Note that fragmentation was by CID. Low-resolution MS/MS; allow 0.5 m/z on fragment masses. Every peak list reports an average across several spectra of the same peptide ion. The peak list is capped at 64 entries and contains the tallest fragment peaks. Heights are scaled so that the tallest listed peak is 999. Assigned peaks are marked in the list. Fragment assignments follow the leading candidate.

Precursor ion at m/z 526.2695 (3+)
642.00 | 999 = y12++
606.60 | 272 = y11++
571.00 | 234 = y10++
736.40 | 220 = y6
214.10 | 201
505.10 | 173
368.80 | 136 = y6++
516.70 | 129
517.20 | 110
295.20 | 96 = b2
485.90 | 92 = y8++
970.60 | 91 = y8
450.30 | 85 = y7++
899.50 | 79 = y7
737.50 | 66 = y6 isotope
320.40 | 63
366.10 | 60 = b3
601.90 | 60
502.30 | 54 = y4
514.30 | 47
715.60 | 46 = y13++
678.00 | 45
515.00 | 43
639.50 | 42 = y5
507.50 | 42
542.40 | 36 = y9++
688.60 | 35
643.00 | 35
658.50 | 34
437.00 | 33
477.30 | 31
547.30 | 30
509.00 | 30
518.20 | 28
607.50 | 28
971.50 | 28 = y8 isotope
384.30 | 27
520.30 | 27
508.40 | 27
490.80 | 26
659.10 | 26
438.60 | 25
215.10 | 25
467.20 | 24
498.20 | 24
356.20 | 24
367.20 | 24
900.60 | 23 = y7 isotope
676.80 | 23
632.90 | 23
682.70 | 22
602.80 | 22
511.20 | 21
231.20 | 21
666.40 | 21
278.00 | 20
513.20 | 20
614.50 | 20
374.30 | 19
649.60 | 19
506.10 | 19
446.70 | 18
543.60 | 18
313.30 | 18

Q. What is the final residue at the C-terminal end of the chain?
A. Arginine [R].

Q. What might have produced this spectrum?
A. FM[Oxidation]AAGIAYPHEVVR
Est. probability: 99%

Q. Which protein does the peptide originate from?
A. Mitochondrial carrier protein rim2 (rim2, Q9P6L7), residues 270 to 283.